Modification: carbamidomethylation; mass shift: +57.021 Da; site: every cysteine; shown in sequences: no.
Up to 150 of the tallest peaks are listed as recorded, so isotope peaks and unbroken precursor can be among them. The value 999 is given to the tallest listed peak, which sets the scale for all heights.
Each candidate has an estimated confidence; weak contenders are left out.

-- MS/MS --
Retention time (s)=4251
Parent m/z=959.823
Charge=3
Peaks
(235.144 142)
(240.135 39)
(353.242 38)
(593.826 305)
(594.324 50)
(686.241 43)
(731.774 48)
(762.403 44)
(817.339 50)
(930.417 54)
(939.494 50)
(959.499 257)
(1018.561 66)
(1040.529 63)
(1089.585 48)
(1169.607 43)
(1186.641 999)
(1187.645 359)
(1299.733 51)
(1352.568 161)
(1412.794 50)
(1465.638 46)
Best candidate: VYEGSILEADCDILIPAASEK(+114.04)QLTK 90%
Mods: a diglycine remnant of ubiquitin on K21 | Formula: C125H205N31O44S | Monoisotopic mass: 2876.4477 Da | Matched intensity: 80% | Source protein: Glutamate dehydrogenase 1, mitochondrial (Glud1, P26443) | Position in protein: 366-390 | Neutral mass: 2876.447 Da
Fragment annotation:
y8	1018.561
y9	1089.585
y10	1186.641
y10 2+	593.826
y11	1299.733
y12	1412.794
b7	762.403
b12	1352.568
b13	1465.638
y10-NH3	1169.607
a2	235.144
int. PAA	240.135
y10 2+ 13C	594.324
y10 13C	1187.645

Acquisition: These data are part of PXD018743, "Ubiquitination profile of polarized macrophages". Sample from Mus musculus. Experimental condition: material: macrophages; treatment: lipopolysaccharide; extract: K-ε-GG ubiquitin remnant peptide enrichment. Proteolysis: trypsin. Which instrument and fragmentation? Q Exactive and HCD.